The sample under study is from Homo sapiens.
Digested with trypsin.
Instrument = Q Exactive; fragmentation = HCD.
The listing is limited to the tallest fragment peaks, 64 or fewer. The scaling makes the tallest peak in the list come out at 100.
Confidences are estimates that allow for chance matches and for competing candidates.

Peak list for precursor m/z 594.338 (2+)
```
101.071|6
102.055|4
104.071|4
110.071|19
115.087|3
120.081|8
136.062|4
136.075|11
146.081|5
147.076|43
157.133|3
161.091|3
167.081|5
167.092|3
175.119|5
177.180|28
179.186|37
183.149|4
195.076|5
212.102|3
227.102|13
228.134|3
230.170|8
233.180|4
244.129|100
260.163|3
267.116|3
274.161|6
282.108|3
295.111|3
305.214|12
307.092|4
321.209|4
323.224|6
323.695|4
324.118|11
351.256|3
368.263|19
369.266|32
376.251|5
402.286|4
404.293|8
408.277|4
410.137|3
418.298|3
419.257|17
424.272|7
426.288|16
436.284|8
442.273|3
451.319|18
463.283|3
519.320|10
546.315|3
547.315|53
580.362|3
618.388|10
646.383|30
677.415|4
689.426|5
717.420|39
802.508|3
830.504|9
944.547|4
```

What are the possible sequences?
[TMTpro]-NQVALNPQ (prob. 99%)

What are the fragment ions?
ion	m/z
y1	147.08
y2	244.13
b1	419.26
b2	547.32
b3	646.38
b4	717.42
b5	830.50
b6	944.55
y2-NH3	227.10
a2	519.32
a3	618.39
a4	689.43
a5	802.51
int NP	212.10
int QV	228.13
immonium Q	101.07
intact tag	305.21